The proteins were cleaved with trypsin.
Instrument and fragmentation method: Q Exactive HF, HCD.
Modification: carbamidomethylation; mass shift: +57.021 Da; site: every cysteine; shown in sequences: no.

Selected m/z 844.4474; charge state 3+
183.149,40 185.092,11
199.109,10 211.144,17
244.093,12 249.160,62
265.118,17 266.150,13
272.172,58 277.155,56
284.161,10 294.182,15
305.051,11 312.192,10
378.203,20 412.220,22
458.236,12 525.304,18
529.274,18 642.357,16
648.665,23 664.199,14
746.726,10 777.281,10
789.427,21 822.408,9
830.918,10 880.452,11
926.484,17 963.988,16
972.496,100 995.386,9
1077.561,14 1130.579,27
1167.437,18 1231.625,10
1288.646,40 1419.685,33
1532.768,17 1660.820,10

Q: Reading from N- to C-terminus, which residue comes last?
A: Arginine, i.e. R.

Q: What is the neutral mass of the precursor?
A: Mass (neutral) 2530.320 Da, computed as (m/z − 1.00728) × 3.

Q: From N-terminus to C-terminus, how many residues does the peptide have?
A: 23 residues long.

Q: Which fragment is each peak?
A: 272.172: y2 +PR; 458.236: y4 +GE; 529.274: y5 +A; 642.357: y6 +L; 789.427: y7 +F; 926.484: y8 +H; 1130.579: y10 +GF; 1231.625: y11 +T; 1288.646: y12 +G; 1419.685: y13 +M; 1532.768: y14 +L; 1660.820: y15 +Q; 830.918: y15++; 880.452: y16++ +V; 972.496: y18++ +PS; 1077.561: y20++ +PI; 277.155: b2 +IY; 378.203: b3 +T; 822.408: y15-NH3++; 963.988: y18-NH3++; 249.160: a2; 183.149: int. PI-CO; 185.092: int. PS; 199.109: int. TP; 211.144: int. PI; 265.118: int. YT; 266.150: int. PSV-H2O; 284.161: int. PSV; 294.182: int. TPI-H2O; 312.192: int. TPI; 412.220: int. PSVQ; 525.304: int. PSVQL

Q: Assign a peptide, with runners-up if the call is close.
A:
1) IYTPIPSVQLMGTGFHFLAGEPR	99%